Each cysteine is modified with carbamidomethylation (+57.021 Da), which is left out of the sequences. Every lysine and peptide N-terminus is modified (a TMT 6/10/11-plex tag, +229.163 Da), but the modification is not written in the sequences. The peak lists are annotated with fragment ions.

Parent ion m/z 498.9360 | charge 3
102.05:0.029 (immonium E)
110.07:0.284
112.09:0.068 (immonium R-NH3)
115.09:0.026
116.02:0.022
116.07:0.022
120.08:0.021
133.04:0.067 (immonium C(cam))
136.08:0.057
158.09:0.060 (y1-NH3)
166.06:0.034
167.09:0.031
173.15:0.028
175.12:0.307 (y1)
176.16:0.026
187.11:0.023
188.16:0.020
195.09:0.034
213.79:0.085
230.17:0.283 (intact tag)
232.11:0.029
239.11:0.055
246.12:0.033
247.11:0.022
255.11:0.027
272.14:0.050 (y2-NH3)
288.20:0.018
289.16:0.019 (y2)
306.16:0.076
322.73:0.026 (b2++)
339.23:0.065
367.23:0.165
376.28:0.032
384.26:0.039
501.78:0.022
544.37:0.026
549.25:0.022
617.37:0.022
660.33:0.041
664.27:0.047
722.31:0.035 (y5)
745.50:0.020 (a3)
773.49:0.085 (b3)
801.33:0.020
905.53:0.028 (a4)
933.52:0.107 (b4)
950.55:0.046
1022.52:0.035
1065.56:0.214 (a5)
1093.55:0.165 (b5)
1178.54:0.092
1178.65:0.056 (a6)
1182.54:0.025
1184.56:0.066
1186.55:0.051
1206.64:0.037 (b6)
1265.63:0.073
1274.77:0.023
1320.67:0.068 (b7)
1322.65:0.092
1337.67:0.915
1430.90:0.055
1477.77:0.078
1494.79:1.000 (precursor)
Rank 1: GKECCINR, almost certain
PTMs: only the fixed ones
Theoretical neutral mass: 1493.7848 Da
Cleavages seen: 6 of 7
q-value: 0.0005
Protein match: BTB/POZ domain-containing protein 1 (BTBD1, Q9H0C5)
Location: 327-334
Protein's organism: Homo sapiens
Precursor neutral mass: 1493.786 Da
Order not fixed by the main ion series: G1-K2

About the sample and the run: The sample was sourced from Homo sapiens. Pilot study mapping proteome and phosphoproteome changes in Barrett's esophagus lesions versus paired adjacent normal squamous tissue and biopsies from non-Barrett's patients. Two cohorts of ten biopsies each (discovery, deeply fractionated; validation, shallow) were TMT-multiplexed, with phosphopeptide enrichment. Digested with trypsin. The instrument used was Q Exactive HF-X. Charge deconvolution was applied to those fragments whose charge was readable.